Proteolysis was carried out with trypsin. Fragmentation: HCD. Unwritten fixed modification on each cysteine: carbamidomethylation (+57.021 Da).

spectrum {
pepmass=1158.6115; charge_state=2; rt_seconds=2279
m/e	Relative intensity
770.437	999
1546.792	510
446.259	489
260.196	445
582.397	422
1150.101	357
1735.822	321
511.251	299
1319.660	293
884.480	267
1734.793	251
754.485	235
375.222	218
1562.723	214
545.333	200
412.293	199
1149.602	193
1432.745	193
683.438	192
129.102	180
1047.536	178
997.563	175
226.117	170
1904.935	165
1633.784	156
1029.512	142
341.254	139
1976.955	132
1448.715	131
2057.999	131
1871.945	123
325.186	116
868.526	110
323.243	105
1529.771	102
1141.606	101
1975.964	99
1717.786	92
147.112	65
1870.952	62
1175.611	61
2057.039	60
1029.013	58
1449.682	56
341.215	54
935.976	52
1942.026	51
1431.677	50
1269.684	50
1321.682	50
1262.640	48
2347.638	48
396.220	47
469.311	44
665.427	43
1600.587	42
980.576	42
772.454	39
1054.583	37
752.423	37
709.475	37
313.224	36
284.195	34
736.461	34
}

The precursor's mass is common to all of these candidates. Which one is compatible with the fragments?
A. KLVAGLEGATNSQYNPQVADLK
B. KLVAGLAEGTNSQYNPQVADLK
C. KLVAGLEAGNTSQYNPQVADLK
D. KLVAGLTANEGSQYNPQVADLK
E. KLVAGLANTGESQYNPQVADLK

The answer is D, KLVAGLTANEGSQYNPQVADLK. Looking at matched b and y ions, we get 26 for A, 26 for B, 26 for C, 34 for D and 28 for E.

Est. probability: 99%
Fragment assignments: y1-H2O (129.10), y1 (147.11), internal-PQ (226.12), y2 (260.20), internal-LVA (284.20), b3-H2O (323.24), internal-PQV (325.19), internal-LVAG (341.22), b3 (341.25), y3 (375.22), internal-PQVA (396.22), b4 (412.29), y4 (446.26), b5 (469.31), internal-PQVAD (511.25), y5 (545.33), b6 (582.40), b7-H2O (665.43), b7 (683.44), b8-H2O (736.46), y7-H2O (752.42), b8 (754.49), y7 (770.44), b9 (868.53), y8 (884.48), b18++ (935.98), b10 (997.56), b20++ (1029.01), y20-NH3++ (1029.51), y9 (1047.54), b11 (1054.58), b12 (1141.61), precursor-H2O++ (1149.60), precursor-NH3++ (1150.10), y10 (1175.61), y11 (1262.64), b13 (1269.68), y12 (1319.66), y13-NH3 (1431.68), b14 (1432.75), y13 (1448.72), b15-NH3 (1529.77), b15 (1546.79), y14 (1562.72), y15 (1633.78), y16-NH3 (1717.79), b18 (1870.95), b18 M+1 (1871.95), y18 (1904.94), b19 (1942.03), y19 (1975.96), y19 M+1 (1976.96), b20 (2057.04), y20-NH3 (2058.00)